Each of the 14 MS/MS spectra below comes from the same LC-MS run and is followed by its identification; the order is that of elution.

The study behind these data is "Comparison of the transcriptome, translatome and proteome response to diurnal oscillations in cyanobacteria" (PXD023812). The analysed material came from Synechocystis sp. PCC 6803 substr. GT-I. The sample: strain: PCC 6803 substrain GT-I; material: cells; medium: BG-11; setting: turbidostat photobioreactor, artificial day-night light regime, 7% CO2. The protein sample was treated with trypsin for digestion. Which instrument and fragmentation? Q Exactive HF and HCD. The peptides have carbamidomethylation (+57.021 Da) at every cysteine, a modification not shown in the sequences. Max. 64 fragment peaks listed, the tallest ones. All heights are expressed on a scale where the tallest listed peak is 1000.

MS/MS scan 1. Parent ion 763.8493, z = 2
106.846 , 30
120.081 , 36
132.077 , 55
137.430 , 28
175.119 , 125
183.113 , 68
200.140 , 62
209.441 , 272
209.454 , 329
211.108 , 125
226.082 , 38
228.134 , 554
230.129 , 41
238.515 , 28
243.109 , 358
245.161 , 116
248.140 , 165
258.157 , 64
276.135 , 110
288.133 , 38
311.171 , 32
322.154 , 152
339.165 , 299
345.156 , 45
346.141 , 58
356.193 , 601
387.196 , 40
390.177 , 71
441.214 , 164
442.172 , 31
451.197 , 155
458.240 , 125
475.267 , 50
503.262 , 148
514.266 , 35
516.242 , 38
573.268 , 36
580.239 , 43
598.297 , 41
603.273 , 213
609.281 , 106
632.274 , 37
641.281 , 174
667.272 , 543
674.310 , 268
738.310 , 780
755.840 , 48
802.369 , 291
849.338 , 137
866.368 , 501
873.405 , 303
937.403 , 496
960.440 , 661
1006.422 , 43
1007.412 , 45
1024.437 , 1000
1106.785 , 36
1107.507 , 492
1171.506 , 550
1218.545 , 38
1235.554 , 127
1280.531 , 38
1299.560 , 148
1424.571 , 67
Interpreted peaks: 120.081 is Imm-F; 175.119 is y1; 200.140 is a2; 211.108 is b2-NH3; 228.134 is b2; 243.109 is int(NQ); 248.140 is int(QF-CO); 258.157 is y2-CH4SO; 276.135 is int(QF); 322.154 is y2; 339.165 is b3-NH3; 356.193 is b3; 387.196 is y3-CH4SO; 390.177 is int(NQF); 451.197 is y3; 475.267 is a4; 503.262 is b4; 516.242 is y4-CH4SO; 573.268 is b5-NH3; 580.239 is y4; 603.273 is y5-CH4SO; 641.281 is y11-H2O²⁺; 667.272 is y5; 674.310 is y6-CH4SO; 738.310 is y6; 802.369 is y7-CH4SO; 849.338 is y7-NH3; 866.368 is y7; 873.405 is y8-CH4SO; 937.403 is y8; 960.440 is y9-CH4SO; 1006.422 is y9-H2O; 1007.412 is y9-NH3; 1024.437 is y9; 1107.507 is y10-CH4SO; 1171.506 is y10; 1299.560 is y11
Top candidate: LNQFSAQASEEM(+15.99)R
Confidence in the match: near certain
Other candidates: none in contention
Protein's organism: Synechocystis sp.

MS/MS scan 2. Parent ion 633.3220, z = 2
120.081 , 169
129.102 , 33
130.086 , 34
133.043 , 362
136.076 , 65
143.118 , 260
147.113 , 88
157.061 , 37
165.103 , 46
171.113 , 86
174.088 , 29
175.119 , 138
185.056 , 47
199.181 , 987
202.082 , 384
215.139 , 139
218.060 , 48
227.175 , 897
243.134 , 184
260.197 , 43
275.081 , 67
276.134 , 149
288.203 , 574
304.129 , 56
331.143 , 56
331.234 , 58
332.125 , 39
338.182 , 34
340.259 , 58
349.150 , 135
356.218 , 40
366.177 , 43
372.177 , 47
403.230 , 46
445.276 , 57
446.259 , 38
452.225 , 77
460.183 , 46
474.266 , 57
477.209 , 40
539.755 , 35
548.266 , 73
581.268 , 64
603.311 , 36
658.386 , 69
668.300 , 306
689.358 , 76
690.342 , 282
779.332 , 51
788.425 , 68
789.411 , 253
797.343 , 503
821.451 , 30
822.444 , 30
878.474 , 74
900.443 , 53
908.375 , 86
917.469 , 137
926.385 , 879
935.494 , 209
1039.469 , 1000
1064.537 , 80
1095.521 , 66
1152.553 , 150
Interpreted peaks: 136.076 is Imm-Y; 175.119 is y1; 199.181 is a2; 215.139 is int(IE-CO); 227.175 is b2; 243.134 is int(IE); 338.182 is y2; 340.259 is b3; 356.218 is int(LIE); 372.177 is int(IEE); 452.225 is y3; 581.268 is y4; 668.300 is y5; 779.332 is y6-H2O; 797.343 is y6; 908.375 is y7-H2O; 926.385 is y7; 1039.469 is y8; 1152.553 is y9
Top candidate: ILIEESENYR
Confidence in the match: near certain
Other candidates: none in contention
Protein's organism: Synechocystis sp.

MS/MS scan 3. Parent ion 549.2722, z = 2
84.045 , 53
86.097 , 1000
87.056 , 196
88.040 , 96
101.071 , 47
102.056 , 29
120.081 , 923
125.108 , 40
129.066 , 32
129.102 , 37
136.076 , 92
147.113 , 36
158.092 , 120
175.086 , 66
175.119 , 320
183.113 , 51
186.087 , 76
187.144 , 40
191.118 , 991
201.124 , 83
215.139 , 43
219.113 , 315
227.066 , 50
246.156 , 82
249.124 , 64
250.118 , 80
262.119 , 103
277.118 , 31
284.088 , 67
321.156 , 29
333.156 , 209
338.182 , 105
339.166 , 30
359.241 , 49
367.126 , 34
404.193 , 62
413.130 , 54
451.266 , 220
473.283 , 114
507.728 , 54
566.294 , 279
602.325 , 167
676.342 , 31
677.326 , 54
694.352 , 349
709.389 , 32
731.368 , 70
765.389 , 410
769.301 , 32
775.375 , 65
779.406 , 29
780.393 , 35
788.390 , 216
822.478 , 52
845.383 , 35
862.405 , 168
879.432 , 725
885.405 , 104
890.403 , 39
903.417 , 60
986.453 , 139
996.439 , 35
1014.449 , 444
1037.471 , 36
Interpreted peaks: 84.045 is Imm-Q-NH3; 86.097 is Imm-L/I; 87.056 is Imm-N; 88.040 is Imm-D; 101.071 is Imm-Q; 120.081 is Imm-F; 136.076 is Imm-Y; 158.092 is y1-NH3; 175.119 is y1; 186.087 is int(NA); 191.118 is a2; 219.113 is b2; 262.119 is int(FN); 321.156 is y2-NH3; 333.156 is b3; 338.182 is y2; 339.166 is y5-NH3²⁺; 404.193 is b4; 451.266 is y3; 566.294 is y4; 676.342 is y5-H2O; 677.326 is y5-NH3; 694.352 is y5; 765.389 is y6; 862.405 is y7-NH3; 879.432 is y7
Top candidate: AFNAQDLYR
Confidence in the match: near certain
Other candidates: none in contention
Protein's organism: Synechocystis sp.

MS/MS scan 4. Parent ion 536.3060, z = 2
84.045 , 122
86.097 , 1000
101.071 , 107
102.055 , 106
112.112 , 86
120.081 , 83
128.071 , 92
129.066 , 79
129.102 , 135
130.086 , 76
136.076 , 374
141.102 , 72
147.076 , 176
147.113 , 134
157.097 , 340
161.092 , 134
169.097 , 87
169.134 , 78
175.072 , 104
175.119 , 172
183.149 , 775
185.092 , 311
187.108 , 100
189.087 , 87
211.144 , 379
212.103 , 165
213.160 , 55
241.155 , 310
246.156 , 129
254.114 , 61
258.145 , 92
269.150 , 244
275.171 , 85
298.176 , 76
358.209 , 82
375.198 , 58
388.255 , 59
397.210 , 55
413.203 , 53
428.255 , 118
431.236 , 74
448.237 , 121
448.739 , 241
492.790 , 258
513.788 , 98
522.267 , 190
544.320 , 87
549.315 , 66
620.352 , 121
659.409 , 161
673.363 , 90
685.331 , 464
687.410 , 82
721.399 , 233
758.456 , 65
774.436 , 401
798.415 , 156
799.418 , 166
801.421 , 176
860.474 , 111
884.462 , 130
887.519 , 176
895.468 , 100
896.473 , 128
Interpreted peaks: 84.045 is Imm-Q-NH3; 86.097 is Imm-L/I; 101.071 is Imm-Q; 129.102 is y1-H2O; 130.086 is y1-NH3; 147.113 is y1; 157.097 is a2; 185.092 is b2; 258.145 is y2-NH3; 275.171 is y2; 298.176 is b3; 388.255 is y3; 413.203 is b4; 492.790 is y9²⁺; 659.409 is y6; 774.436 is y7; 887.519 is y8
Top candidate: SPIDGTLLQK
Confidence in the match: near certain
Other candidates: none in contention
Protein's organism: Synechocystis sp.
Looks chimeric with: SSPLYFAER (2+, m/z 535.27): 175.072 is b2; 175.119 is y1; 375.198 is y3; 522.267 is y4; 685.331 is y5; 798.415 is y6; 895.468 is y7

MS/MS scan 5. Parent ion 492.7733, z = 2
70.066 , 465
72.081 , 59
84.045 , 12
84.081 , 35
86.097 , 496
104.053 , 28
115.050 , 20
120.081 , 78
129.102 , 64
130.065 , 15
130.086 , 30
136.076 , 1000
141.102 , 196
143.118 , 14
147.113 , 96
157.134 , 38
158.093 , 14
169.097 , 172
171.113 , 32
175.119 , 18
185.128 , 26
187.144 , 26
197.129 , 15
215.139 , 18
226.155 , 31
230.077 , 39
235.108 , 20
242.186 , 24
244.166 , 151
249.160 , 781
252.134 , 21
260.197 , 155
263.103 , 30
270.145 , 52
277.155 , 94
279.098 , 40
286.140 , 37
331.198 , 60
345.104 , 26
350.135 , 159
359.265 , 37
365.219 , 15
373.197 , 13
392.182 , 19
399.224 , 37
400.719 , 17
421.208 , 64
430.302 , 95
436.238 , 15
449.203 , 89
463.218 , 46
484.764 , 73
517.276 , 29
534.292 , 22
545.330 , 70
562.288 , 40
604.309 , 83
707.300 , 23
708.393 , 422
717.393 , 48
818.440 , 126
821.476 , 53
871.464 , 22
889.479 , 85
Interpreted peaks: 72.081 is Imm-V; 84.081 is Imm-K-NH3; 86.097 is Imm-L/I; 129.102 is y1-H2O; 130.086 is y1-NH3; 136.076 is Imm-Y; 143.118 is int(AV-CO); 147.113 is y1; 171.113 is int(AV); 242.186 is y2-H2O; 249.160 is a2; 260.197 is y2; 277.155 is b2; 279.098 is int(YD); 286.140 is int(DAV); 350.135 is int(YDA); 359.265 is y3; 392.182 is int(IYD); 399.224 is int(DAVL); 430.302 is y4; 449.203 is int(YDAV); 463.218 is int(IYDA); 545.330 is y5; 708.393 is y6; 821.476 is y7
Top candidate: YIYDAVLK
Confidence in the match: near certain
Other candidates: none in contention
Protein's organism: Synechocystis sp.

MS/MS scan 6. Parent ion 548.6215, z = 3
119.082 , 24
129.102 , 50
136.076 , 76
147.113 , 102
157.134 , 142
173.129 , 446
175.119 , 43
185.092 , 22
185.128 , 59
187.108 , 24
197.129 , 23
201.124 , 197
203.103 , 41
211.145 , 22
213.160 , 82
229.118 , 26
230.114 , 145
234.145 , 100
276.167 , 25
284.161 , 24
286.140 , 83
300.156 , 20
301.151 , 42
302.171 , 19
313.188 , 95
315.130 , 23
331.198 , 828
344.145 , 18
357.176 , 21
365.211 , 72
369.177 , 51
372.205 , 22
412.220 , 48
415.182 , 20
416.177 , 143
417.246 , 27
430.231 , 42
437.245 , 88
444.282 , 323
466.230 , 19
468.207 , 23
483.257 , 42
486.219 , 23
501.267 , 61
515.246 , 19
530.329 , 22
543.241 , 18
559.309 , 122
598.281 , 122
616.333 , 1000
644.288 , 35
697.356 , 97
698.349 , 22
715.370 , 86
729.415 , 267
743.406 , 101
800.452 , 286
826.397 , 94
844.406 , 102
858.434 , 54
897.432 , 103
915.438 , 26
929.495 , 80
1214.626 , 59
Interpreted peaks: 129.102 is y1-H2O; 147.113 is y1; 157.134 is int(AI-CO); 173.129 is a2; 185.092 is int(PS); 185.128 is int(AI); 201.124 is b2; 211.145 is int(LP); 229.118 is int(VE); 230.114 is int(TQ); 234.145 is y2; 284.161 is b3-H2O; 286.140 is int(ADV); 300.156 is y6-NH3²⁺; 301.151 is int(TQA); 302.171 is b3; 313.188 is y3-H2O; 315.130 is int(QAD); 331.198 is y3; 344.145 is int(DVE); 357.176 is int(AIGD); 365.211 is y7²⁺; 412.220 is b4-H2O; 415.182 is int(ADVE); 416.177 is int(TQAD); 430.231 is b4; 444.282 is y4; 483.257 is b5-H2O; 501.267 is b5; 559.309 is y5; 598.281 is b6-H2O; 616.333 is y6; 697.356 is b7-H2O; 715.370 is b7; 729.415 is y7; 800.452 is y8; 826.397 is b8-H2O; 844.406 is b8; 897.432 is b9-H2O; 915.438 is b9; 929.495 is y9; 1214.626 is y12
Top candidate: SLTQADVEAIGDLPSK
Confidence in the match: near certain
Other candidates: none in contention
Protein's organism: Synechocystis sp.

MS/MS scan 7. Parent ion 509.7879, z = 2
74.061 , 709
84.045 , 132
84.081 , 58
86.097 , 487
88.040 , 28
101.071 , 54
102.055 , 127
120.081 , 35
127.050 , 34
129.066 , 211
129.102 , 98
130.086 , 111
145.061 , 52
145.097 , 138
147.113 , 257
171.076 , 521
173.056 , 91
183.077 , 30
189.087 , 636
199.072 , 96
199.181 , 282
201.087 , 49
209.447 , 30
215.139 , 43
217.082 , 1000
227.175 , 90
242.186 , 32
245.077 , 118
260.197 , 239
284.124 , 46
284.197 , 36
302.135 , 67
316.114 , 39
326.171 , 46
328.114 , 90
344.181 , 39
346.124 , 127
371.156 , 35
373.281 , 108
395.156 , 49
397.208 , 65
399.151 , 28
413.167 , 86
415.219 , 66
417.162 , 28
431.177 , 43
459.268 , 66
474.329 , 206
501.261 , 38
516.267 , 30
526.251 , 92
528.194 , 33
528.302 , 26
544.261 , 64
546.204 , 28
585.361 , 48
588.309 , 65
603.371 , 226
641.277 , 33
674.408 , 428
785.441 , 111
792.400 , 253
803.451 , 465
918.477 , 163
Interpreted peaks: 84.045 is Imm-E-H2O; 86.097 is Imm-L/I; 102.055 is Imm-E; 120.081 is Imm-F; 199.181 is a2; 227.175 is b2; 284.197 is b3; 459.268 is y4; 588.309 is y5; 792.400 is y7
Top candidate: LLGFEGLNR
Confidence in the match: very likely
Other candidates: none in contention
Protein's organism: Synechocystis sp.

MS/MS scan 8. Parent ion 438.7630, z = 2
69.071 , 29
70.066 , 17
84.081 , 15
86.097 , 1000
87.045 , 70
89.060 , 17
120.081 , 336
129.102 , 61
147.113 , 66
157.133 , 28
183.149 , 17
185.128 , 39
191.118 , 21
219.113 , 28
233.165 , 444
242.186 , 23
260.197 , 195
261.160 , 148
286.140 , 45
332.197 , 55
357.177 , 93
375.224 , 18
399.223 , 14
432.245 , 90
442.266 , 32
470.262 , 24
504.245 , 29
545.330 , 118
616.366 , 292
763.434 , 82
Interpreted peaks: 84.081 is Imm-K-NH3; 86.097 is Imm-L/I; 120.081 is Imm-F; 129.102 is y1-H2O; 147.113 is y1; 157.133 is int(AL-CO); 185.128 is int(AL); 191.118 is int(FA-CO); 219.113 is int(FA); 233.165 is a2; 242.186 is y2-H2O; 260.197 is y2; 261.160 is b2; 286.140 is int(LGD); 332.197 is b3; 357.177 is int(ALGD); 375.224 is y3; 399.223 is int(LGDL); 432.245 is y4; 545.330 is y5; 616.366 is y6; 763.434 is y7
Top candidate: IFALGDLK
Confidence in the match: near certain
Other candidates: none in contention
Protein's organism: Synechocystis sp.

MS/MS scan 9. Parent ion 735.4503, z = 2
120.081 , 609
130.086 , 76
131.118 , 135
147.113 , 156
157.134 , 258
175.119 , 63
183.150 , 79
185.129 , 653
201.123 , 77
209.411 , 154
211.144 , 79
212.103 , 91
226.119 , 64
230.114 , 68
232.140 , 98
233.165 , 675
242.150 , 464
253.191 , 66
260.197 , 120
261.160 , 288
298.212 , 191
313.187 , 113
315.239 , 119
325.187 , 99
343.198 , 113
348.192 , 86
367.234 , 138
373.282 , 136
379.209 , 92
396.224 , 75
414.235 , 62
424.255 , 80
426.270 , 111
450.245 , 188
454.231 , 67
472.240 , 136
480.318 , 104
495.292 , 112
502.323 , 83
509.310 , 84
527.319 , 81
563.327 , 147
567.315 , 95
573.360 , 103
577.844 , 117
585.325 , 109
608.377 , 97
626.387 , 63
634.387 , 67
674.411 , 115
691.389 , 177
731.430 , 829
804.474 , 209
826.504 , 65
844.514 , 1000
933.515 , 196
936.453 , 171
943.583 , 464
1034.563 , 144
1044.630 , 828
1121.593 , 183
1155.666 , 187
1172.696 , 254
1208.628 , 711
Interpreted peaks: 130.086 is y1-NH3; 147.113 is y1; 157.134 is a2; 185.129 is b2; 201.123 is int(TV); 212.103 is int(QT-H2O); 230.114 is int(QT); 242.150 is int(LQ); 260.197 is y2; 298.212 is b3; 313.187 is int(ALQ); 325.187 is int(LQT-H2O); 343.198 is int(LQT); 373.282 is y3; 414.235 is int(ALQT); 426.270 is b4; 502.323 is y4; 509.310 is b5-H2O; 527.319 is b5; 573.360 is y5; 577.844 is y11-H2O²⁺; 608.377 is b6-H2O; 626.387 is b6; 634.387 is y12-H2O²⁺; 674.411 is y6; 731.430 is y7; 826.504 is y8-H2O; 844.514 is y8; 943.583 is y9; 1044.630 is y10; 1155.666 is y11-NH3; 1172.696 is y11
Top candidate: LALQTVLGTAELIK
Confidence in the match: near certain
Other candidates: none in contention
Protein's organism: Synechocystis sp.
Looks chimeric with: FLSSTELQIAFGR (2+, m/z 734.89): 175.119 is y1; 232.140 is y2; 261.160 is b2; 348.192 is b3; 379.209 is y3; 450.245 is y4; 563.327 is y5; 691.389 is y6; 804.474 is y7; 933.515 is y8; 1034.563 is y9; 1121.593 is y10; 1208.628 is y11

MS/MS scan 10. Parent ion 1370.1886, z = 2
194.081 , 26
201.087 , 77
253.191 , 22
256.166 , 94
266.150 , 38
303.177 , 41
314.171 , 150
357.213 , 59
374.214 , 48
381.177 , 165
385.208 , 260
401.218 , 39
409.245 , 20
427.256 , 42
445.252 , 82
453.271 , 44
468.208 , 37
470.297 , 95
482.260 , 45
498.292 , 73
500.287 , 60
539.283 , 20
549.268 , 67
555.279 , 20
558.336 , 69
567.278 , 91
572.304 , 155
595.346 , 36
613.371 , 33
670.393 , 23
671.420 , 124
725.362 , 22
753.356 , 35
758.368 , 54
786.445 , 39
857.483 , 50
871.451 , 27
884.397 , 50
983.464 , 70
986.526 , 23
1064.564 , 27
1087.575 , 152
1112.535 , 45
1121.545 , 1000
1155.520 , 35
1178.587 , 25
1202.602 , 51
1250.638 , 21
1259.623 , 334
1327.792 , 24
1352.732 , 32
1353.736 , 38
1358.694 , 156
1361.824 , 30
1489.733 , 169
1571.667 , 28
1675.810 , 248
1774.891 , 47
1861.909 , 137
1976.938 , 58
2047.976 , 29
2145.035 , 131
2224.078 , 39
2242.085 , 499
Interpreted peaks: 201.087 is int(AE); 256.166 is b3; 266.150 is int(PPA); 303.177 is y2; 314.171 is int(LAE); 357.213 is a4; 374.214 is y3; 381.177 is int(PPAD); 385.208 is b4; 427.256 is int(LAEL); 445.252 is y4; 468.208 is int(PPADS); 470.297 is a5; 498.292 is b5; 558.336 is y5; 567.278 is int(PPADSV); 595.346 is b6; 671.420 is y6; 786.445 is y7; 857.483 is y8; 986.526 is y9; 1064.564 is b11; 1087.575 is y10; 1112.535 is y21-H2O²⁺; 1121.545 is y21²⁺; 1202.602 is y11; 1250.638 is b12; 1259.623 is y12; 1358.694 is y13; 1489.733 is y14; 1675.810 is y15; 1774.891 is y16; 1861.909 is y17; 1976.938 is y18; 2047.976 is y19; 2145.035 is y20; 2224.078 is y21-H2O; 2242.085 is y21
Top candidate: ALAELPPADSVWMVGDTEADILAAQR
Confidence in the match: near certain
Other candidates: none in contention
Protein's organism: Synechocystis sp.

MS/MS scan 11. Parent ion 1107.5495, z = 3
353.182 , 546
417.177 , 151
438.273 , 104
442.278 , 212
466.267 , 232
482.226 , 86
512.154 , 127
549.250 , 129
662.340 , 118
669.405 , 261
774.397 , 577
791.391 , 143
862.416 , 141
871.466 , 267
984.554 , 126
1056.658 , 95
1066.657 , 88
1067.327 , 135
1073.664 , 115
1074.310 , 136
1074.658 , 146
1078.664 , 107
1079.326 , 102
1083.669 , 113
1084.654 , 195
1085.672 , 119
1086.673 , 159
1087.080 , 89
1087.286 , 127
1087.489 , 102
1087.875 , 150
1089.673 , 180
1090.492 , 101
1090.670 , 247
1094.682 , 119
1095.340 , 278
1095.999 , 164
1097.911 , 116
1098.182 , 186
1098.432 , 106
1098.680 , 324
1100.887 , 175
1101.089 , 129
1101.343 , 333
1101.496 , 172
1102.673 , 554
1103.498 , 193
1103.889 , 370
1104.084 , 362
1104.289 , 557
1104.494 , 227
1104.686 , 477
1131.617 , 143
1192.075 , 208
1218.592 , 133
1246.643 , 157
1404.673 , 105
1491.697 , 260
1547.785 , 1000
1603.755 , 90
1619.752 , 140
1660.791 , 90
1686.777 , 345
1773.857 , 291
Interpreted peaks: 417.177 is int(PGFD); 442.278 is y4; 669.405 is y7; 774.397 is y15²⁺; 871.466 is y9; 984.554 is y10; 1131.617 is y11; 1246.643 is y12; 1547.785 is y15; 1603.755 is b14; 1773.857 is b16
Top candidate: MIDQETDGIEKLETGIPGFDFLSDGGLPLGR
Confidence in the match: very likely
Other candidates: none in contention
Protein's organism: Synechocystis sp.

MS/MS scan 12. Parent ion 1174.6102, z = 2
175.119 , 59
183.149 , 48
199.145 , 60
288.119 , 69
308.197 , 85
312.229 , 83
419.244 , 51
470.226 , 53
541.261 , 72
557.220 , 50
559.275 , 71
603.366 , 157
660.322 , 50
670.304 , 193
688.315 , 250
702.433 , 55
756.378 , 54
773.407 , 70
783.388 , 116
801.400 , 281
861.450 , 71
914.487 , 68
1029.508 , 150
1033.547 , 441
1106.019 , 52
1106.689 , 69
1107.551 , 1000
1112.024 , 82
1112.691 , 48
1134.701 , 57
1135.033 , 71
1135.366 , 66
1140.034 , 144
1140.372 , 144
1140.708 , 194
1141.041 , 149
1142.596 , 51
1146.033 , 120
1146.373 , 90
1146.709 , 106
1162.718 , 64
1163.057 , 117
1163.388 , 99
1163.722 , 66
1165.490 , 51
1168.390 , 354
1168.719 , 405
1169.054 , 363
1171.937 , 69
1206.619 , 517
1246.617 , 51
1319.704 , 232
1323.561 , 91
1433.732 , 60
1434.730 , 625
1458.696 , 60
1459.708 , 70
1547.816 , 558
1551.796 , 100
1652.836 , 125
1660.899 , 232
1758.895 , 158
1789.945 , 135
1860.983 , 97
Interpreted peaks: 175.119 is y1; 288.119 is int(SEA); 419.244 is y3; 470.226 is b5-H2O; 541.261 is b6-H2O; 559.275 is b6; 603.366 is y5; 660.322 is a7; 670.304 is b7-H2O; 688.315 is b7; 773.407 is a8; 783.388 is b8-H2O; 801.400 is b8; 914.487 is b9; 1029.508 is b10; 1107.551 is y9; 1142.596 is b11; 1206.619 is y10; 1319.704 is y11; 1434.730 is y12; 1547.816 is y13; 1660.899 is y14; 1789.945 is y15; 1860.983 is y16
Top candidate: TGLSEAEIIDIVPEYDAIMLR
Confidence in the match: near certain
Other candidates: none in contention
Protein's organism: Synechocystis sp.

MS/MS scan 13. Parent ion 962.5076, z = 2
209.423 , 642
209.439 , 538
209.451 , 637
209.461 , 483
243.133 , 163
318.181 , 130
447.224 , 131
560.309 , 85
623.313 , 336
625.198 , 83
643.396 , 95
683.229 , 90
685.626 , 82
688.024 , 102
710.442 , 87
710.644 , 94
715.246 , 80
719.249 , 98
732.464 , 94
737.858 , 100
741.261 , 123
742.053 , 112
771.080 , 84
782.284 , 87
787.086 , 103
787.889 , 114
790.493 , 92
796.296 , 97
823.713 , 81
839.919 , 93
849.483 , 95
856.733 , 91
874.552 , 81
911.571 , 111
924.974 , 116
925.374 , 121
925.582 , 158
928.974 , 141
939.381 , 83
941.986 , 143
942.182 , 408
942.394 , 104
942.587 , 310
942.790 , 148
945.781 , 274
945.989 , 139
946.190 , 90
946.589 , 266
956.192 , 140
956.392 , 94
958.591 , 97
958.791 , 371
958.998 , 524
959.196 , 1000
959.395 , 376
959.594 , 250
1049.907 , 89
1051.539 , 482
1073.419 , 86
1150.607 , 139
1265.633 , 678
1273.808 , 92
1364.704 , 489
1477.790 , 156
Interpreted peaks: 318.181 is b3; 447.224 is b4; 560.309 is b5; 623.313 is y6; 849.483 is y8; 1051.539 is y10; 1150.607 is y11; 1265.633 is y12; 1364.704 is y13; 1477.790 is y14
Top candidate: FGLELVDVSDLLGNTGFK
Confidence in the match: very likely
Other candidates: none in contention
Protein's organism: Synechocystis sp.

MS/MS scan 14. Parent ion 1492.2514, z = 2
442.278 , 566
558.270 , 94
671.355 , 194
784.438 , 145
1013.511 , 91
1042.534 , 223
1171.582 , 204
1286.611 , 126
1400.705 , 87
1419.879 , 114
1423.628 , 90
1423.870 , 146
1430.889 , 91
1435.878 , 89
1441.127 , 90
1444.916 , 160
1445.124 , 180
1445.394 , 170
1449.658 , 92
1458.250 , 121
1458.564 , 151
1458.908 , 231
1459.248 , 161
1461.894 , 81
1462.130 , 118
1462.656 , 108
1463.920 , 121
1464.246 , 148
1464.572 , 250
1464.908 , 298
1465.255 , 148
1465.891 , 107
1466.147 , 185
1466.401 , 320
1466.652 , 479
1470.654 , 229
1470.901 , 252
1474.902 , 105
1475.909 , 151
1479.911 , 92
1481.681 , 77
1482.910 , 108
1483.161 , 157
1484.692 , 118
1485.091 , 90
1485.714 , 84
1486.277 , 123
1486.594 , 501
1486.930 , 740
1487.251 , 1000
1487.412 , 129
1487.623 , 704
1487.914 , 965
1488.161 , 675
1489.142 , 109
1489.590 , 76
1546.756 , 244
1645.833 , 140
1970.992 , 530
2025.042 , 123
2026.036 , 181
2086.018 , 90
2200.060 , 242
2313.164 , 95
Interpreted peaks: 442.278 is y4; 558.270 is b6; 671.355 is b7; 784.438 is b8; 1013.511 is b10; 1042.534 is y10; 1171.582 is y11; 1286.611 is y12; 1546.756 is y14; 1645.833 is y15; 1970.992 is y18; 2086.018 is y19; 2200.060 is y20; 2313.164 is y21
Top candidate: VGMAQALINDPEVVFLDEPMSGLDPLGR
Confidence in the match: very likely
Other candidates: none in contention
Protein's organism: Synechocystis sp.